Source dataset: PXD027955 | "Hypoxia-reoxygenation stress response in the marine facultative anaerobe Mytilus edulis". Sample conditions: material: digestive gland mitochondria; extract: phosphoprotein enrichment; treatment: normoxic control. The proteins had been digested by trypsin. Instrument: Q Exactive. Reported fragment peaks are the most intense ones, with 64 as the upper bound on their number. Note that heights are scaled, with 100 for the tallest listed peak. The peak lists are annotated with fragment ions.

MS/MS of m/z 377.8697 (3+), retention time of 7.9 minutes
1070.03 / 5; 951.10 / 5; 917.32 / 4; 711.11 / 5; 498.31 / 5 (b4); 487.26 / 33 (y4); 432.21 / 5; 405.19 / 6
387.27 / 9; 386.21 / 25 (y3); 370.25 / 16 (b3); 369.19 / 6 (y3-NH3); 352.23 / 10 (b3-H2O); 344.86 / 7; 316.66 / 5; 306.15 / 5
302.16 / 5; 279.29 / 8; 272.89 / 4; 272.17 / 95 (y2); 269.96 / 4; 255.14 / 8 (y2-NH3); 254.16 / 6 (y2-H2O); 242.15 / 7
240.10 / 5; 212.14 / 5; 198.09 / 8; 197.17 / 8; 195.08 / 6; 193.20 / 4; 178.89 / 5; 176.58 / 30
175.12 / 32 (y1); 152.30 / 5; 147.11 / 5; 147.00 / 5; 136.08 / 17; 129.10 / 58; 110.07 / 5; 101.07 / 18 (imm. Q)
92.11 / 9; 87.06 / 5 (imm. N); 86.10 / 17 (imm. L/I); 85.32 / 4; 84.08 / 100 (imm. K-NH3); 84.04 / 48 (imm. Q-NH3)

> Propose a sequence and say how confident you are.
KLQQM[Oxidation]TNPR
Chance of being right: 99%
Alternatives: none in contention

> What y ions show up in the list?
y1, y2, y3 and y4.

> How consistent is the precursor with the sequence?
Taking 377.8695 as the calculated m/z, the error equals +0.6 ppm.

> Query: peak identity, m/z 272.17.
m/z 272.17, ion y2, the last 2 residues (PR), charge 1+.

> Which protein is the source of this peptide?
DNAJC11 (MEDL_44053, A0A8S3TCL9), residues 115 to 123; it is shared, with other genes numbering 1.